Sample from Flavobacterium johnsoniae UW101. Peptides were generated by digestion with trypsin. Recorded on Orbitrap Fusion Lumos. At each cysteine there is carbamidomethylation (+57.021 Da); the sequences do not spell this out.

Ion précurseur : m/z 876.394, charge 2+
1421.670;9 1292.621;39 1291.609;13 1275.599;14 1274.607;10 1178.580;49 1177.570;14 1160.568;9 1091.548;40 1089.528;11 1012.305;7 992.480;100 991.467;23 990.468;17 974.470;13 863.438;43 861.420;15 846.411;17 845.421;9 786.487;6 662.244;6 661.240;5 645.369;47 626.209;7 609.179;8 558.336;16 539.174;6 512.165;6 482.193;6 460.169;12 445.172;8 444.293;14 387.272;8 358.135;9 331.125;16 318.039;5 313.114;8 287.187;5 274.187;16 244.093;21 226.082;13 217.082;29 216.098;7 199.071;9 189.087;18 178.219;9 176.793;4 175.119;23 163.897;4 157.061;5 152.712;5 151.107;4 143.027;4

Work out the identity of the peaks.
y_1 175.119; a_2 189.087; b_2-H2O 199.071; internal EN-CO 216.098; b_2 217.082; internal EN-H2O 226.082; internal EN 244.093; y_2 274.187; b_3-H2O 313.114; b_3 331.125; internal NEN 358.135; y_3 387.272; y_4 444.293; b_4 460.169; y_5 558.336; y_6 645.369; b_6 661.240; y_7-H2O 845.421; y_7-NH3 846.411; y_7 863.438; y_8-H2O 974.470; y_8 992.480; y_9 1091.548; y_10-H2O 1160.568; y_10 1178.580; y_11-H2O 1274.607; y_11-NH3 1275.599; y_11 1292.621; y_12 1421.670

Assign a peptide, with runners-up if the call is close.
* SENENSVEW[+31.9898]SNGIVR, 90%

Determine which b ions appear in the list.
b2, b3, b4 and b6.

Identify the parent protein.
VWFA domain-containing protein (Fjoh_2058, A5FI82), residues 1243 to 1257.

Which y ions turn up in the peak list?
y1, y2, y3, y4, y5, y6, y7, y8, y9, y10, y11 and y12.

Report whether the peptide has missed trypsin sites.
Missed cleavages: none.